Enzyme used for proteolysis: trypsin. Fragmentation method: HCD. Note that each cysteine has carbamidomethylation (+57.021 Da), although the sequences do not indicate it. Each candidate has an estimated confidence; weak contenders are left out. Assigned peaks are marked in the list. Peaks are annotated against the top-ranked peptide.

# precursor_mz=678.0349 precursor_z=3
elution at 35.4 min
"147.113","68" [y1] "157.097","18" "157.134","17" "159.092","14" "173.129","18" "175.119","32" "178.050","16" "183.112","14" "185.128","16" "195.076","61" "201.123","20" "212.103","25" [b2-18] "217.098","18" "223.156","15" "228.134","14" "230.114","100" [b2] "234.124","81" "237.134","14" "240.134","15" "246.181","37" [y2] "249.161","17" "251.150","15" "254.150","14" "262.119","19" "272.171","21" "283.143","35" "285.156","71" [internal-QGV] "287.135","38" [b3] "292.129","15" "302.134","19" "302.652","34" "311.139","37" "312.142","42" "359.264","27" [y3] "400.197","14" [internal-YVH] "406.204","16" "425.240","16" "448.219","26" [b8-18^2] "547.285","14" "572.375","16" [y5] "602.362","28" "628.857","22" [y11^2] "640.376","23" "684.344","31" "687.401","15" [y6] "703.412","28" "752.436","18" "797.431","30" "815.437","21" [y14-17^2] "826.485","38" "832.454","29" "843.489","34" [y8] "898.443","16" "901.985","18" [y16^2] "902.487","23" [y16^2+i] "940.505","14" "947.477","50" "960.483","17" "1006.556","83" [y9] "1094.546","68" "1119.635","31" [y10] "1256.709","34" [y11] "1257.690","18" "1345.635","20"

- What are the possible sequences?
  * TQGVQYVHIYGVDNVLVK - 0.99